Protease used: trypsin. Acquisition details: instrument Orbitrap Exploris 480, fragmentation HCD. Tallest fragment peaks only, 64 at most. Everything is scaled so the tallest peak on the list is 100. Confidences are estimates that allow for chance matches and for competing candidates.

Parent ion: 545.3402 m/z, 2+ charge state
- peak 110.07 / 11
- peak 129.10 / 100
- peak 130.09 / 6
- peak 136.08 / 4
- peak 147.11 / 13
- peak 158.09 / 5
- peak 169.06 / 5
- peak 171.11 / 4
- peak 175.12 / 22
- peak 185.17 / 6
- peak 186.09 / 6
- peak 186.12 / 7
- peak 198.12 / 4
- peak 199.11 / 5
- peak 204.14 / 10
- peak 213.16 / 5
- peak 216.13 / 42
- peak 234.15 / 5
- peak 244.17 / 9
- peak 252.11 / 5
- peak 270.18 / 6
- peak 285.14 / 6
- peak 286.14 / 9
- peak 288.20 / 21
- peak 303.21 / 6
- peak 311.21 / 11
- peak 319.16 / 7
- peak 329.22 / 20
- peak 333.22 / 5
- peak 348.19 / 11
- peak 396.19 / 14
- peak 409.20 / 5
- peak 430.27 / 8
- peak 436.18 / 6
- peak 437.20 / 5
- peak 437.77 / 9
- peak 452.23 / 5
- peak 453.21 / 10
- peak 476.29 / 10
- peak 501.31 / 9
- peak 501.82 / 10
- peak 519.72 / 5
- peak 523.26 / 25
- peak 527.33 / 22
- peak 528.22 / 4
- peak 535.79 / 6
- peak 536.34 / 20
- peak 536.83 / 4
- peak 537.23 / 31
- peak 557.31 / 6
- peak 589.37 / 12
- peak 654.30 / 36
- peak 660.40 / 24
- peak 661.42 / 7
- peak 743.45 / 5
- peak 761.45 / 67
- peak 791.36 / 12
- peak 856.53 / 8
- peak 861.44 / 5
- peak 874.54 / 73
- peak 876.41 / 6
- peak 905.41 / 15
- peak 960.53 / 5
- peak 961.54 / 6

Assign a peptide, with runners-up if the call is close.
{"SKLTALKGSGK": 0.90}

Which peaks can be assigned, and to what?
[(129.10, "y1-H2O"), (874.54, "y9"), (761.45, "y8"), (216.13, "b2"), (660.40, "y7"), (329.22, "b3"), (147.11, "y1"), (589.37, "y6"), (348.19, "y4"), (311.21, "b3-H2O"), (476.29, "y5"), (204.14, "y2"), (501.82, "y10++"), (437.77, "y9++"), (856.53, "y9-H2O"), (430.27, "b4"), (186.12, "y2-H2O"), (130.09, "y1-NH3"), (199.11, "b2-NH3"), (536.83, "precursor-NH3++"), (198.12, "b2-H2O")]

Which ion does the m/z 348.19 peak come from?
The signal at m/z 348.19 is annotated y4: the last 4 residues (GSGK), charge 1+.

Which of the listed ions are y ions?
y1, y2, y4, y5, y6, y7, y8, y9 and y10.

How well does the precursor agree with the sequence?
Since the calculated m/z is 545.3350, the error works out to +9.6 ppm.